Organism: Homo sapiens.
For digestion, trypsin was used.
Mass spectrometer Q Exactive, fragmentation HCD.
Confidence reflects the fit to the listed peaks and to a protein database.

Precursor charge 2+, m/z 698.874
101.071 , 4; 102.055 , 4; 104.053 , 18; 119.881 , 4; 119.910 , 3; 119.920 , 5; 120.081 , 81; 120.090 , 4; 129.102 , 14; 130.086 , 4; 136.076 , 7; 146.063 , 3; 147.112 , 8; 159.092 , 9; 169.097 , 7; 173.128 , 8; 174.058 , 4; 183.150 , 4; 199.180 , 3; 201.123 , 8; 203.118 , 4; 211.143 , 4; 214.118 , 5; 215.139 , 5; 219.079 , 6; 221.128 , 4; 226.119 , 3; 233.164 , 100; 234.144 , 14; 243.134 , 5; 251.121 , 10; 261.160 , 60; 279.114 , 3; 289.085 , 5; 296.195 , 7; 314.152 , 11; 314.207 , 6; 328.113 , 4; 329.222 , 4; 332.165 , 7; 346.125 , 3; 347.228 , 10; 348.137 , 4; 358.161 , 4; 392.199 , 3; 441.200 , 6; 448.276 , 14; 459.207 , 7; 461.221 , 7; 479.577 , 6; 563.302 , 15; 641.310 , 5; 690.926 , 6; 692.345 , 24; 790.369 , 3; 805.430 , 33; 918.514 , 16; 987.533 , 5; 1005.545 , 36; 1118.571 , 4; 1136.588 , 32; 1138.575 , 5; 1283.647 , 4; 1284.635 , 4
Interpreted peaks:
- y1 +K, 147.112
- y2 +S, 234.144
- y3 +L, 347.228
- y4 +T, 448.276
- y5 +D, 563.302
- y6 +E, 692.345
- y7 +L, 805.430
- y8 +L, 918.514
- y9 +S, 1005.545
- y10 +M, 1136.588
- y11 +F, 1283.647
- b2 +LF, 261.160
- b3 +M, 392.199
- y1-H2O, 129.102
- y1-NH3, 130.086
- y3-H2O, 329.222
- y9-H2O, 987.533
- y10-H2O, 1118.571
- b4-H2O, 461.221
- a2, 233.164
- SL-CO internal, 173.128
- SL internal, 201.123
- TL internal, 215.139
- MS internal, 219.079
- LE internal, 243.134
- FM-CO internal, 251.121
- FM internal, 279.114
- SLL-H2O internal, 296.195
- MSL-H2O internal, 314.152
- SLL internal, 314.207
- EDT-H2O internal, 328.113
- MSL internal, 332.165
- EDT internal, 346.125
- LED internal, 358.161
- LEDT internal, 459.207
- Imm-E, 102.055
- Imm-M, 104.053
- Imm-F, 120.081
Rank 1: LFMSLLEDTLSK (0.99)
PTMs: none; Chemical formula: C63H105N13O20S; Calculated monoisotopic mass: 1395.7320 Da; Share of listed intensity explained: 83%; Bond coverage: 11 of 11; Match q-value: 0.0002; Source protein: Ubiquitin carboxyl-terminal hydrolase 48 (USP48, Q86UV5); Location: 188-199; Protein's organism: Homo sapiens; Neutral mass: 1395.733 Da